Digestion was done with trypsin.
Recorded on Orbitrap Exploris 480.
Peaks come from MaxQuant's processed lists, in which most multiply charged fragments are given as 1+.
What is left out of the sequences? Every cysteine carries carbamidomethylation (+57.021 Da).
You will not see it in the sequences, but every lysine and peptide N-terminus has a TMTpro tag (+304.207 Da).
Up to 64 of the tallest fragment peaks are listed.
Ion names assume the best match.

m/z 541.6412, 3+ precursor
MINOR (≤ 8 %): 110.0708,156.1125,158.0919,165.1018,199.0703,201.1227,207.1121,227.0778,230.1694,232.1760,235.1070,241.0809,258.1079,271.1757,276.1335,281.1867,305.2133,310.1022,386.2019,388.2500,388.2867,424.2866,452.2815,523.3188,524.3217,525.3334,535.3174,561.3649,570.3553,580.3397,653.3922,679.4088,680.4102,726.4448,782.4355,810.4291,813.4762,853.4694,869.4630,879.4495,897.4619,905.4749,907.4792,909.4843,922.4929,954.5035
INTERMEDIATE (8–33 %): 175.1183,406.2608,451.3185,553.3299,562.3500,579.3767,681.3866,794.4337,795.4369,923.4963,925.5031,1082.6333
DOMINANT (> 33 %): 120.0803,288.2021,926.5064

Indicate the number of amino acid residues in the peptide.
8 residues.

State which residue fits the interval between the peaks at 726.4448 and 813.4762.
gap=87.0314; residue=serine (S); residue mass=87.0320

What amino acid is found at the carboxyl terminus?
Lysine, K.

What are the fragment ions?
{"y1": 451.3185, "y2": 579.3767, "y3": 726.4448, "y4": 813.4762, "b1": 406.2608, "b2": 553.3299, "b3": 681.3866, "b4": 810.4291, "b5": 897.4619, "y2-H2O": 561.3649, "y2-NH3": 562.3500, "b2-H2O": 535.3174, "b5-H2O": 879.4495, "a2": 525.3334, "a3": 653.3922, "a4": 782.4355, "a5": 869.4630, "immonium F": 120.0803, "tag ion": 305.2133}

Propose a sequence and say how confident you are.
TFQESFQK
Conf.: 99%